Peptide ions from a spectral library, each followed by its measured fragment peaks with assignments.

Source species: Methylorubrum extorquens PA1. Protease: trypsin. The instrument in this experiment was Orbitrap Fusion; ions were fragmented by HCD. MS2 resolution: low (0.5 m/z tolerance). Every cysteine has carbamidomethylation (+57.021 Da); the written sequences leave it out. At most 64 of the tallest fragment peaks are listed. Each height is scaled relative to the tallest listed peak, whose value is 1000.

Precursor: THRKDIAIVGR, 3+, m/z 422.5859
(120.1,188) [b2(2+)]
(129.1,512)
(131.1,626)
(159.1,257)
(167.1,180)
(175.1,598) [y1]
(185.1,170)
(195.1,201)
(213.2,179)
(232.2,290) [y2]
(239.2,225) [b2]
(269.3,272)
(287.1,231)
(289.1,184)
(310.9,377)
(319.8,799) [b5(2+)]
(331.3,737) [y3]
(332.4,193)
(338.3,170)
(347.2,181)
(353.9,186)
(355.5,421)
(361.1,285)
(362.1,316)
(363.0,411)
(365.8,181)
(367.0,195)
(371.4,206)
(376.1,414) [b6(2+)]
(377.2,242)
(387.1,342)
(389.1,424) [y10(3+)]
(397.5,178)
(399.4,224)
(400.3,191)
(401.2,173)
(404.1,237)
(405.1,411)
(407.9,178)
(412.0,469) [b7(2+)]
(416.9,306) [p-H2O(3+)]
(418.1,180)
(444.4,1000) [y4]
(445.3,172) [y4 isotope]
(451.8,170)
(454.6,239)
(468.3,191) [b8(2+)]
(475.4,538)
(476.4,288)
(492.1,544)
(501.1,373)
(501.9,173)
(504.0,172)
(514.5,264) [y9(2+)]
(515.4,940) [y5]
(516.4,358) [y5 isotope]
(518.5,207)
(536.5,313)
(537.5,171)
(546.6,208) [b10(2+)]
(583.1,190) [y10(2+)]
(584.3,179)
(628.6,261)
(638.5,238) [b5]
Chance of being right: 99%